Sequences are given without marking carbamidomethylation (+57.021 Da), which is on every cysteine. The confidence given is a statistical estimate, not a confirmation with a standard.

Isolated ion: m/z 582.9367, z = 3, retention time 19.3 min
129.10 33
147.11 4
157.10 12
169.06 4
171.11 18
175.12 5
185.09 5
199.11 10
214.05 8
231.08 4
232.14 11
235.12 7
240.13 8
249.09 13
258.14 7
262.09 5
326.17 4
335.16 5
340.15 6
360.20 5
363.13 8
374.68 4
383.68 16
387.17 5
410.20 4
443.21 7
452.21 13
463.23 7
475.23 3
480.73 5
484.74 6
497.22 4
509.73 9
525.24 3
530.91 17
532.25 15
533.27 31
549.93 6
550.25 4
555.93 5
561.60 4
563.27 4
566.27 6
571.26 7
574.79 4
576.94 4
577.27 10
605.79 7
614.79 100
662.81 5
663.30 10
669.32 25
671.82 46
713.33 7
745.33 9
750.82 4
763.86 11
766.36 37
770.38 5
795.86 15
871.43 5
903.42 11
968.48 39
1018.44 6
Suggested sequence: GVTM(ox)NPIDHPHGGGEGR
Assignment confidence: confident
Runners-up: nothing close
Modifications: oxidation on M4
Chemical formula: C71H111N25O25S
Monoisotopic mass: 1745.7904 Da
Precursor mass error: -1.2 ppm
Explained intensity: 70%
Residues the ladder does not order: G1-V2, P10-H11, G13-E15
Explained peaks: y12(2+) = 614.79; y13(2+) = 671.82; y8 = 766.36; a2 = 129.10; y15(3+) = 530.91; y8(2+) = 383.68; y6 = 532.25; y15(2+) = 795.86; y9(2+) = 452.21; TM(ox) internal = 249.09; b2 = 157.10; y9 = 903.42; y2 = 232.14; y15-64(2+) = 763.86; y13-17(2+) = 663.30; p-17(3+) = 577.27; y10(2+) = 509.73; y14(2+) = 745.33; TM(ox)N internal = 363.13; b3-18 = 240.13; y14-64(2+) = 713.33; y9-18(2+) = 443.21; HP internal = 235.12; y12-18(2+) = 605.79; PIDH internal = 463.23; b3 = 258.14; y11(2+) = 566.27; y10 = 1018.44; M(ox)N internal = 262.09; y13-18(2+) = 662.81; b4-18 = 387.17; y1 = 175.12; y14(3+) = 497.22; y8-18(2+) = 374.68; p-64(3+) = 561.60; TM(ox)-18 internal = 231.08; PID internal = 326.17; p-18(3+) = 576.94; y5 = 475.23

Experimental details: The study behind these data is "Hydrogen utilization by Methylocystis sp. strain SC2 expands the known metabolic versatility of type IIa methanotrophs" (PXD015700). organism=Methylocystis hydrogenophila. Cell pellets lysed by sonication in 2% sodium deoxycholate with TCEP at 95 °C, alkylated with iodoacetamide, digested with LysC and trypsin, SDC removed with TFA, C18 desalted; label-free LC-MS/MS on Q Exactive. Proteolytic enzyme: trypsin. Instrument = Q Exactive.